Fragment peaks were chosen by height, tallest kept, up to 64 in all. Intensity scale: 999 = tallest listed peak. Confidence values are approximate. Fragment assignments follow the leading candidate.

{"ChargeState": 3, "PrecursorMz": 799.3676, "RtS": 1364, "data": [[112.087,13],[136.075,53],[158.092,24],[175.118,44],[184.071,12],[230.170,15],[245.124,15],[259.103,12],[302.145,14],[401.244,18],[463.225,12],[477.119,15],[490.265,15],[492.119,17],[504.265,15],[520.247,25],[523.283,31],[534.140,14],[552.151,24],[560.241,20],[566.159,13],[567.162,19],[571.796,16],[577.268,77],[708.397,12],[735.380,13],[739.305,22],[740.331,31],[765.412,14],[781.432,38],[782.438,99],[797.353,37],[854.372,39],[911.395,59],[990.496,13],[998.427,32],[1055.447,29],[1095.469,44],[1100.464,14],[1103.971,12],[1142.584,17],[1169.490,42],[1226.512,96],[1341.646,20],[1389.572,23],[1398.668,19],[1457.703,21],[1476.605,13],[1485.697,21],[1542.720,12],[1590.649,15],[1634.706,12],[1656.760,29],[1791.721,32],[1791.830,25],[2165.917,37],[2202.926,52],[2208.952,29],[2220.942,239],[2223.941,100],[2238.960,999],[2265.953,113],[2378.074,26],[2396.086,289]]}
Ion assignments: 112.087: R-NH3 immonium, 136.075: Y immonium, 158.092: y(1)-NH3, 175.118: y(1), 245.124: y(2)-NH3, 259.103: int GGSG, 302.145: y(3)-NH3, 463.225: y(5), 504.265: b(9)²⁺, 520.247: y(6), 560.241: y(7)-NH3, 577.268: y(7), 740.331: y(8), 797.353: y(9), 854.372: y(10), 911.395: y(11), 990.496: b(9)-NH3, 998.427: y(12), 1055.447: y(13), 1169.490: y(15), 1226.512: y(16), 1341.646: b(13), 1389.572: y(17), 1398.668: b(14), 1457.703: a(15), 1476.605: y(18), 1485.697: b(15), 1542.720: b(16), 1590.649: y(20), 1656.760: b(18), 1791.721: y(23), 2396.086: precursor
First choice: [TMTpro]-GSRGGSGGSYGGGGSGGGYGGGSGSR
Assignment confidence: secure
Modifications: a TMTpro tag on the N-terminus | Intensity explained: 36% | Bonds covered: 16 of 25 | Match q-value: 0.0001 | Protein: Keratin, type I cytoskeletal 9 (KRT9, P35527) | Location: 488-513 | Species: Homo sapiens | Neutral mass: 2395.081 Da | Order taken from the database: G1-R3, G4-S6, G22-S25

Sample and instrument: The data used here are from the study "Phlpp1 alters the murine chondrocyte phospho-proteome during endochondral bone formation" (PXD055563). The specimen is from Mus musculus. Experimental condition: material: chondrocytes; extract: total protein (unenriched); fraction: 04. The peptides come from proteins digested with trypsin. MS used: Orbitrap Fusion Lumos.